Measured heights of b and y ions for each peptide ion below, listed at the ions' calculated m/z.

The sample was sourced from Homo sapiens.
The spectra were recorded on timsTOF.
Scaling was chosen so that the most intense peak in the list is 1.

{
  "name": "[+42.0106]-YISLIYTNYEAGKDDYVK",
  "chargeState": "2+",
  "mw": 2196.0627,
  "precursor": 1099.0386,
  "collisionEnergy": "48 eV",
  "mz": [406.197,409.245,519.281,632.365,824.415,896.476,1024.495,1187.558,1402.649,1565.712,1678.796],
  "abundance": [0.72,0.25,0.65,0.99,0.33,0.31,0.66,1.00,0.37,0.33,0.31],
  "label": ["b(3)","y(3)","b(4)","b(5)","y(7)","b(7)","y(9)","y(10)","y(12)","y(13)","y(14)"]
}

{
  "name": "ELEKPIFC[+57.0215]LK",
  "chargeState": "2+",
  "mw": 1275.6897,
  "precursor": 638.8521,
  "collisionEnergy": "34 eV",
  "mz": [260.197,372.177,420.228,500.271,567.296,680.380,710.408,777.433,857.477,905.528,1034.570],
  "abundance": [0.93,1.00,0.71,0.53,0.29,0.80,0.38,0.80,0.34,0.48,0.74],
  "label": ["y(2)","b(3)","y(3)","b(4)","y(4)","y(5)","b(6)","y(6)","b(7)","y(7)","y(8)"]
}

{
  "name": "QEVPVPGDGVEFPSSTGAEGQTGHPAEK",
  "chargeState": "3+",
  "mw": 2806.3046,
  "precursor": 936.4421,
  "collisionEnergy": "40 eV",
  "mz": [258.108,357.177,553.298,591.281,777.363,822.399,915.419,1128.014,1182.541,1226.075],
  "abundance": [0.81,0.61,0.85,0.71,0.66,0.69,1.00,0.54,0.37,0.83],
  "label": ["b(2)","b(3)","b(5)","y(12) 2+","y(16) 2+","b(8)","y(18) 2+","y(23) 2+","b(24) 2+","y(25) 2+"]
}

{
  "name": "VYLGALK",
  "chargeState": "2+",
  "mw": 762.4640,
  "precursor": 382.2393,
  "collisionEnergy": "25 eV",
  "mz": [260.197,263.139,331.234,376.223,388.255,433.245,501.340,664.403],
  "abundance": [0.12,0.13,0.27,0.18,0.22,0.14,0.50,1.00],
  "label": ["y(2)","b(2)","y(3)","b(3)","y(4)","b(4)","y(5)","y(6)"]
}

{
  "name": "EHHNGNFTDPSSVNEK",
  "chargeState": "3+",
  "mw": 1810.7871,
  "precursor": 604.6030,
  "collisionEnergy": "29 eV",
  "mz": [276.155,345.141,380.695,390.198,404.168,418.675,438.209,469.199,488.733,489.267,518.211,526.713,562.267,575.232,576.299,619.288,662.271,663.331,689.275,760.384,833.348,836.343,875.411,937.391,976.458,1052.418,1123.527],
  "abundance": [0.32,0.70,0.47,0.43,0.37,0.78,0.54,0.36,0.27,0.77,0.47,0.86,0.27,0.24,0.12,0.48,0.50,0.93,0.19,1.00,0.26,0.31,0.49,0.57,0.69,0.28,0.24],
  "label": ["y(2)","b(6) 2+","y(7) 2+","y(3)","b(3)","b(7) 2+","y(8) 2+","b(8) 2+","y(9) 2+","y(4)","b(4)","b(9) 2+","y(10) 2+","b(5)","y(5)","y(11) 2+","b(12) 2+","y(6)","b(6)","y(7)","b(15) 2+","b(7)","y(8)","b(8)","y(9)","b(9)","y(10)"]
}

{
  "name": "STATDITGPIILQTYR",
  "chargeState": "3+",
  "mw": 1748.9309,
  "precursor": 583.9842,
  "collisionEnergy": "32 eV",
  "mz": [338.182,361.172,397.232,439.230,476.199,502.300,567.289,589.283,680.373,690.330,747.352,793.457,844.405,906.541,957.489,1003.594,1060.615,1161.663],
  "abundance": [0.28,0.19,0.32,0.21,0.17,0.29,0.47,0.16,1.00,0.19,0.17,0.35,0.16,0.12,0.17,0.10,0.08,0.10],
  "label": ["y(2)","b(4)","y(6) 2+","y(3)","b(5)","y(8) 2+","y(4)","b(6)","y(5)","b(7)","b(8)","y(6)","b(9)","y(7)","b(10)","y(8)","y(9)","y(10)"]
}

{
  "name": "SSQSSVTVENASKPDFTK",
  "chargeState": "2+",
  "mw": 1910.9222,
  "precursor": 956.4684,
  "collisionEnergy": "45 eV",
  "mz": [303.130,390.162,395.229,477.194,576.262,607.309,677.310,735.404,822.436,893.473,1007.516,1090.501,1136.558,1235.627,1305.628,1336.674,1435.743,1517.708,1609.807],
  "abundance": [0.44,0.62,0.38,0.26,0.39,0.70,0.26,0.48,0.65,1.00,0.49,0.19,0.42,0.29,0.29,0.40,0.18,0.34,0.18],
  "label": ["b(3)","b(4)","y(3)","b(5)","b(6)","y(5)","b(7)","y(6)","y(7)","y(8)","y(9)","b(11)","y(10)","y(11)","b(13)","y(12)","y(13)","b(15)","y(15)"]
}

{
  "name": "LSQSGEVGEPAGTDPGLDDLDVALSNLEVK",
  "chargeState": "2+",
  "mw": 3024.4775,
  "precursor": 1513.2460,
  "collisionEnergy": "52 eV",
  "mz": [375.224,473.235,488.308,602.278,602.351,689.383,701.346,758.368,802.467,873.504,887.411,972.572,1055.500,1087.599,1213.570,1315.710,1328.596,1430.737,1697.896],
  "abundance": [0.78,0.60,0.69,0.29,0.22,0.37,1.00,0.35,0.53,0.25,0.56,0.81,0.40,0.47,0.40,0.49,0.56,0.40,0.36],
  "label": ["y(3)","b(5)","y(4)","b(6)","y(5)","y(6)","b(7)","b(8)","y(7)","y(8)","b(9)","y(9)","b(11)","y(10)","b(13)","y(12)","b(14)","y(13)","y(16)"]
}